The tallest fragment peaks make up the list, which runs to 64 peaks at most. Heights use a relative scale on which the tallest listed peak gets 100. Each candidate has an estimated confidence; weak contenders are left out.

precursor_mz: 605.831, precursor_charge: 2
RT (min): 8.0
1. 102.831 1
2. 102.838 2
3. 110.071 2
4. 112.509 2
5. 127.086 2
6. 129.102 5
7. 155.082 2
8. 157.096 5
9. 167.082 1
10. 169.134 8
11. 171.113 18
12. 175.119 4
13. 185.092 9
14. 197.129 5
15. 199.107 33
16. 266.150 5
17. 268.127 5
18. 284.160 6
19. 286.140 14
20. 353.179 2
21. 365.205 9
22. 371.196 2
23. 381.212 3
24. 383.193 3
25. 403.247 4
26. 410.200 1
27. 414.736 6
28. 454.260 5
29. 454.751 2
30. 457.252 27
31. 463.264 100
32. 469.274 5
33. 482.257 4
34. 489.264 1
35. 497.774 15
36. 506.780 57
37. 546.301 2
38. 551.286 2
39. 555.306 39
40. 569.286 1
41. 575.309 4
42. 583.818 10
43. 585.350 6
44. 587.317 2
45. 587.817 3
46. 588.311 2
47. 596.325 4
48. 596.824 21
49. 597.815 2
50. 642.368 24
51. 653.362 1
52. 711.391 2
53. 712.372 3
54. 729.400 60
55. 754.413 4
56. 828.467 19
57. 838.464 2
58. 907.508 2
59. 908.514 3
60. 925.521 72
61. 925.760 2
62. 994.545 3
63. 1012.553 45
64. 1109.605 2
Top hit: TPSPVSGKPNAR, probability 0.99
Formula: C51H87N17O17
Theoretical neutral mass: 1209.6466 Da
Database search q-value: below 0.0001
Source protein: Uncharacterized protein (Amuc_0919, B2UQL6)
Location: 94-105
Species: Akkermansia muciniphila
Observed mass: 1209.647 Da
Order not shown by the fragments: P9-A11
Fragment ions: int PS-CO (157.096) | int PS-H2O (167.082) | int PV-CO (169.134) | a2 (171.113) | y1 (175.119) | int PS (185.092) | int PV (197.129) | b2 (199.107) | int SPV-H2O (266.150) | b3-H2O (268.127) | int SPV (284.160) | b3 (286.140) | y7++ (365.205) | int PSPV (381.212) | b4 (383.193) | y8++ (414.736) | y9-H2O++ (454.260) | y9-NH3++ (454.751) | y4 (457.252) | y9++ (463.264) | int PVSGK (469.274) | b5 (482.257) | y10-H2O++ (497.774) | y10++ (506.780) | y11-H2O++ (546.301) | b6-H2O (551.286) | y11++ (555.306) | y5 (585.350) | prec-H2O++ (596.824) | y6 (642.368) | y7-H2O (711.391) | y7-NH3 (712.372) | y7 (729.400) | b8 (754.413) | y8 (828.467) | y9-H2O (907.508) | y9 (925.521) | y10-H2O (994.545) | y10 (1012.553) | y11 (1109.605)

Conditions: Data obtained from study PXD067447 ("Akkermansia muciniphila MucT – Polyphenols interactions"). The sample was prepared from Akkermansia muciniphila ATCC BAA-835. Proteolytic enzyme: trypsin. For these measurements the instrument was Orbitrap Exploris 480 and fragmentation was done by HCD.